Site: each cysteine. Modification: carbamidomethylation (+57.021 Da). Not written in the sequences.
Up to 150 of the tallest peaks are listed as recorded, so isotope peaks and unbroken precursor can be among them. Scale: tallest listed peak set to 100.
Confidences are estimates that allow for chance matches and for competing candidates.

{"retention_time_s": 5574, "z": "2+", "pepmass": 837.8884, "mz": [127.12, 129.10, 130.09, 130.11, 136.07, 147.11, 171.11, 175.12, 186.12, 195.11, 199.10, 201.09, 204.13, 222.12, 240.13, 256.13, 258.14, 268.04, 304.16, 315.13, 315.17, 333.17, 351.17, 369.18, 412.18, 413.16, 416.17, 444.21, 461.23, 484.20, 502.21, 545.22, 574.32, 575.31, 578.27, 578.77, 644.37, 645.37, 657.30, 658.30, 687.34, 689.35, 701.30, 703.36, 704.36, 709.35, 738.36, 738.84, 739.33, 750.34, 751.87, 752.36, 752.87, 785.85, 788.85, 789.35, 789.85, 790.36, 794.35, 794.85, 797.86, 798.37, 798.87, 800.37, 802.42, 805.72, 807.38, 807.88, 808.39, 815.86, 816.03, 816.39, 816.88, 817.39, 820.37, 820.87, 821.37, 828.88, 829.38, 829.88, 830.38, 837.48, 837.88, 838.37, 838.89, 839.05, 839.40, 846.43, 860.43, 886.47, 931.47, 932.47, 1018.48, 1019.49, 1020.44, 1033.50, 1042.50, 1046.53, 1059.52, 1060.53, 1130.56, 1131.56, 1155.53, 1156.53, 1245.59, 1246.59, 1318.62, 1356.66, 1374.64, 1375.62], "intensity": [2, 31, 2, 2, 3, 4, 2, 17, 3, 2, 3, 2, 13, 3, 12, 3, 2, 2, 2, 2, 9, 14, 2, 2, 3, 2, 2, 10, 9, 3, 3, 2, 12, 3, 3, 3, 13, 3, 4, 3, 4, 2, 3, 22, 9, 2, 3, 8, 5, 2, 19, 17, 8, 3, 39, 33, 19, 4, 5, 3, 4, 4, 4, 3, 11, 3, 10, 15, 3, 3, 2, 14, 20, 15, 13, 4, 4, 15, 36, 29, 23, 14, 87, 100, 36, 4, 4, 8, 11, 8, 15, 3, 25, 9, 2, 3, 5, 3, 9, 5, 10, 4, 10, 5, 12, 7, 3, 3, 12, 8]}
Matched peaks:
* 129.10 = y1-H2O
* 130.09 = y1-NH3
* 130.11 = y1-H2O isotope
* 147.11 = y1
* 186.12 = y2-H2O
* 204.13 = y2
* 240.13 = int(KE-H2O)
* 258.14 = int(KE)
* 315.13 = int(DAQ)
* 315.17 = y3-H2O
* 333.17 = y3
* 412.18 = b3-H2O
* 413.16 = b3-NH3
* 444.21 = y4-NH3
* 461.23 = y4
* 545.22 = b4
* 574.32 = y5
* 575.31 = y5 isotope
* 703.36 = y6
* 704.36 = y6 isotope
* 751.87 = y13 2+
* 752.36 = y13 2+ isotope
* 752.87 = y13 2+ 2nd isotope
* 802.42 = y7
* 828.88 = prec-H2O 2+
* 829.38 = prec-NH3 2+
* 829.88 = prec-NH3 2+ isotope
* 830.38 = prec-NH3 2+ 2nd isotope
* 931.47 = y8
* 932.47 = y8 isotope
* 1042.50 = y9-NH3
* 1059.52 = y9
* 1060.53 = y9 isotope
* 1130.56 = y10
* 1131.56 = y10 isotope
* 1245.59 = y11
* 1246.59 = y11 isotope
* 1374.64 = y12
Rank 1: [+43.0058]-EKEDAQEVELQEGK
Estimated probability: 98%
Monoisotopic mass: 1673.7744 Da
Bond coverage: 13 of 13
Residues the ladder does not order: none

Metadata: Organism(s): Homo sapiens. The sample: material: glioblastoma cell line cells. The fragmentation method was HCD.